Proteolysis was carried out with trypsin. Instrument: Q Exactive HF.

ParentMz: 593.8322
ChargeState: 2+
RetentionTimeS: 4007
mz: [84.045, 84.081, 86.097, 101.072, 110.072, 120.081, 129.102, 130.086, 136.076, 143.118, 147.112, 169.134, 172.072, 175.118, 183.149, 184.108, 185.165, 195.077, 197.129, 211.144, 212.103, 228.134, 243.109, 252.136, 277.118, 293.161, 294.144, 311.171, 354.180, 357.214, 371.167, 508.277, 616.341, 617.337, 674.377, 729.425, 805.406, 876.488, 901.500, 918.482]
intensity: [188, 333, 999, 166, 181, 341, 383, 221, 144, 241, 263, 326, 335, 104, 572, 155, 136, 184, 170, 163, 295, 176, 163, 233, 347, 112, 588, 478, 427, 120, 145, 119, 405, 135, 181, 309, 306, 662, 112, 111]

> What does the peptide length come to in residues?
Residue count: 10.

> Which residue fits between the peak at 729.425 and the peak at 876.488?
The gap comes to 147.063. The residue that fits is phenylalanine (F), residue mass 147.068.

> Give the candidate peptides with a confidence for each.
NPVFINQQVK (99%)

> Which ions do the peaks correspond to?
147.112 is y1, 616.341 is y5, 729.425 is y6, 876.488 is y7, 212.103 is b2, 311.171 is b3, 129.102 is y1-H2O, 130.086 is y1-NH3, 357.214 is y3-NH3, 195.077 is b2-NH3, 293.161 is b3-H2O, 294.144 is b3-NH3, 184.108 is a2, 169.134 is int(PV-CO), 197.129 is int(PV), 228.134 is int(IN), 243.109 is int(NQ), 371.167 is int(NQQ), 84.045 is imm. Q-NH3, 84.081 is imm. K-NH3, 86.097 is imm. L/I, 101.072 is imm. Q, 120.081 is imm. F

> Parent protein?
glycerophosphodiester phosphodiesterase (LOC100800181, I1MT72), residues 181 to 190.